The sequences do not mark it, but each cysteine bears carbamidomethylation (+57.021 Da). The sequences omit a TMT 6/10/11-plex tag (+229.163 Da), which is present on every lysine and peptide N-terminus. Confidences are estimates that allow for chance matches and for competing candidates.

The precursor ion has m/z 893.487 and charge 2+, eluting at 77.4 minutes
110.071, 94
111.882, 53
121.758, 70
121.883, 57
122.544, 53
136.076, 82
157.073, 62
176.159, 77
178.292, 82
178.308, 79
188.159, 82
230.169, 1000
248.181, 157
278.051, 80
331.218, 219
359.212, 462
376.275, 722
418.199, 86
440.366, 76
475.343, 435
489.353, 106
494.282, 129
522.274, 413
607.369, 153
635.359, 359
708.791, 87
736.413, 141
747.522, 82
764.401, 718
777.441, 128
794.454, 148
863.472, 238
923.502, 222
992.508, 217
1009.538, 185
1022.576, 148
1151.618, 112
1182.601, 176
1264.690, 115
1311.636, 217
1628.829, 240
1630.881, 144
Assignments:
mz,ion
376.275,y1
475.343,y2
794.454,y4
923.502,y5
1022.576,y6
1151.618,y7
1264.690,y8
359.212,b1
522.274,b2
635.359,b3
764.401,b4
863.472,b5
992.508,b6
1182.601,b7
1311.636,b8
777.441,y4-17
331.218,a1
494.282,a2
607.369,a3
136.076,immonium Y
230.169,intact tag
Best match: EYLEVEW(kyn)EVK, probability 90%
Mods: oxidation to kynurenine on W7 | Formula: C77[13C]8H130N14[15N]2O25 | Theoretical neutral mass: 1784.9602 Da | Backbone bonds with an ion: 9 of 9 | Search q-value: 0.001 | Order not shown by the fragments: none

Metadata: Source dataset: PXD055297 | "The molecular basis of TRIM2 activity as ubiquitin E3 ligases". The study's record names Homo sapiens and Mus musculus. The sample: method: TMT isobaric labelling, high pH reversed-phase fractionation, nanoLC-MS/MS DDA; fraction: fraction 10. The peptides result from digestion with trypsin. Method used for fragmentation: HCD.